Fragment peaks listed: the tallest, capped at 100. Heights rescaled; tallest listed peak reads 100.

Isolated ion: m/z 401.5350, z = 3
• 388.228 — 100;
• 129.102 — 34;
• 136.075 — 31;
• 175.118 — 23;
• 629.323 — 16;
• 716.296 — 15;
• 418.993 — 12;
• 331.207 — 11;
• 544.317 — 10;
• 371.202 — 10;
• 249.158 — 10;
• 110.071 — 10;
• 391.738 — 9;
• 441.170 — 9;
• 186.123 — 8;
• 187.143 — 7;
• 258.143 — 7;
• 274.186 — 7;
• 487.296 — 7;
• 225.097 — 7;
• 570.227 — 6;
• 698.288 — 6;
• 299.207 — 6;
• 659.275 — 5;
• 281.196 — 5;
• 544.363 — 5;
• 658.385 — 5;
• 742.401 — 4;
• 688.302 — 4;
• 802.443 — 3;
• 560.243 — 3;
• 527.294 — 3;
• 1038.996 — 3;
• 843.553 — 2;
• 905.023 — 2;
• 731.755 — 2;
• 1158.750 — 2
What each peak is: 175.12 y1, 274.19 y2, 331.21 y3, 388.23 y4, 487.30 y5, 544.32 y6, 441.17 b4, 659.28 b6, 716.30 b7, 371.20 y4-NH3, 527.29 y6-NH3, 570.23 b5-H2O, 698.29 b7-H2O, 688.30 a7, 225.10 internal-HS, 110.07 imm H
Sequences that fit:
1) SEHSFAGVGGVR, near certain
Molecular formula: C51H79N17O17
Intensity explained: 57%
Bond coverage: 7 of 11
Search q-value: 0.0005
From protein: Monoacylglycerol lipase (MSMEG_0220, A0QNZ7)
Observed mass: 1201.583 Da

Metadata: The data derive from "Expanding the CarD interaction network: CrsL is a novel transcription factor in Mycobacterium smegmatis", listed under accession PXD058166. Sample origin: Mycolicibacterium smegmatis. FLAG pull-downs were used to find interaction partners of the essential transcription factor CarD and of ApeB in Mycobacterium smegmatis. Eluates from CarD-FLAG, ApeB-FLAG and untagged wild-type strains were analysed at exponential and stationary growth phase, one run each. Sample conditions: material: cells; genotype: CarD-FLAG; treatment: anhydrotetracycline induction; dose: 1 ng/mL anhydrotetracycline; time: stationary phase (24 h); medium: Middlebrook 7H9 with 0.2% glycerol and 0.05% Tween 80; extract: anti-FLAG immunoprecipitation eluate. The protein sample was treated with trypsin for digestion. How were the spectra acquired? On Orbitrap Fusion Lumos, using HCD.